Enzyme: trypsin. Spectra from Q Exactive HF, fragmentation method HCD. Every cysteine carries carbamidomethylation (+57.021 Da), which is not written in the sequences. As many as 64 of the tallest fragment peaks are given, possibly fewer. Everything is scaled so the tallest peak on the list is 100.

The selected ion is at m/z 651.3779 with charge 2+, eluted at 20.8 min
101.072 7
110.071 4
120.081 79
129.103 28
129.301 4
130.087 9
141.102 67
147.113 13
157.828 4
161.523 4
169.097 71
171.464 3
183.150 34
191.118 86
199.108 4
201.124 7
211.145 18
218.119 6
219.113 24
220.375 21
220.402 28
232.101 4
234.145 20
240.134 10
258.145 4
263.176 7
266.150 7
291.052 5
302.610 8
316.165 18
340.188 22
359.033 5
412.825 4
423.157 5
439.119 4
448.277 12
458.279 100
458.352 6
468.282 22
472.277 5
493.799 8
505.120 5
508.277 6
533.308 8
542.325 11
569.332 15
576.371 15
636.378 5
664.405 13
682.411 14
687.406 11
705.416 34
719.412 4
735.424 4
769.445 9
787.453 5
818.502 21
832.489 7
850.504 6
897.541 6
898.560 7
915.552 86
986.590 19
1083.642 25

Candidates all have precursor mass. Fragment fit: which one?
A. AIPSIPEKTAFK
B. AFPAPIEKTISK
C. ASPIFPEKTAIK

B, which is AFPAPIEKTISK. Series b and y, matched ions: 1 for A, 14 for B and 1 for C.

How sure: 99%
Annotated peaks:
458.279 → y8^2
191.118 → a2
915.552 → y8
120.081 → Imm-F
169.097 → int. PA
141.102 → int. PA-CO
183.150 → int. PI-CO
705.416 → y6
129.103 → y1-H2O
1083.642 → y10
219.113 → b2
468.282 → int. PIEK
340.188 → int. PIE
818.502 → y7
234.145 → y2
986.590 → y9
316.165 → b3
211.145 → int. PI
569.332 → int. PIEKT
576.371 → y5
682.411 → int. PIEKTI
147.113 → y1
448.277 → y4
542.325 → y10^2
687.406 → y6-H2O
240.134 → int. EK-H2O
130.087 → y1-NH3
493.799 → y9^2
201.124 → int. IS
266.150 → int. PAP
508.277 → int. PAPIE
897.541 → y8-H2O
472.277 → int. IEKT
258.145 → int. EK